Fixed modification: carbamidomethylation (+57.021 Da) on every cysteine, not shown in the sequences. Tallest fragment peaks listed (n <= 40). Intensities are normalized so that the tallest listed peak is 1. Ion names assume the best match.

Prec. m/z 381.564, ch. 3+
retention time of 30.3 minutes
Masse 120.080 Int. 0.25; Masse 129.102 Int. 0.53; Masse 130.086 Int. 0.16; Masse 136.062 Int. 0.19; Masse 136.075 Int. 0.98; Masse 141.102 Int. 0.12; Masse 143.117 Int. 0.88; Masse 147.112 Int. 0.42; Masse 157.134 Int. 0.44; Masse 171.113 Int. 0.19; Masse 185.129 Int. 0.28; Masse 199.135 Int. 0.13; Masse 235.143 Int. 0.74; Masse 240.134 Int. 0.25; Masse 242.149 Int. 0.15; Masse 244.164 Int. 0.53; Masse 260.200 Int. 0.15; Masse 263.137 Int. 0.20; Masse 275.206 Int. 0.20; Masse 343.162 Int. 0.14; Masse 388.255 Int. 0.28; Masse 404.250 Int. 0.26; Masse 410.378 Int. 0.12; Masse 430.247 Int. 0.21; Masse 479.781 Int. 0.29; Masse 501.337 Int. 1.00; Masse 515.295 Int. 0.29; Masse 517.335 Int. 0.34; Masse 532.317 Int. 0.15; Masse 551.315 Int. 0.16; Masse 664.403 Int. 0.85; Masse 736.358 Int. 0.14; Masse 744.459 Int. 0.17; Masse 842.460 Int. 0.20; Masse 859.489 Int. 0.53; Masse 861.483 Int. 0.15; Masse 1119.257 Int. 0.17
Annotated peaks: [(129.10, "y1-H2O+"), (859.49, "y7+"), (157.13, "a2+"), (147.11, "y1+"), (517.34, "y4+"), (515.30, "y9++"), (479.78, "y8++"), (185.13, "b2+"), (404.25, "y3+"), (430.25, "y7++"), (842.46, "y7-NH3+"), (275.21, "y2+"), (744.46, "y6+"), (130.09, "y1-NH3+"), (343.16, "int. DNL")]
ID: IAVDNLIEKK
Assignment confidence: almost certain
Formula: C51H91N13O16
Calculated mass: 1141.6707 Da
Measured neutral mass: 1141.670 Da
Residues whose order the peaks leave open: N5-L6

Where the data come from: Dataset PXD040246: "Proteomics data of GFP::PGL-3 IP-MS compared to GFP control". This one is from Caenorhabditis elegans. Recorded for this sample: material: embryos; treatment: heat stress (26 °C); extract: GFP-Trap immunoprecipitation. Proteins were proteolysed with trypsin. Spectra were acquired by HCD fragmentation; the instrument was Orbitrap Exploris 480.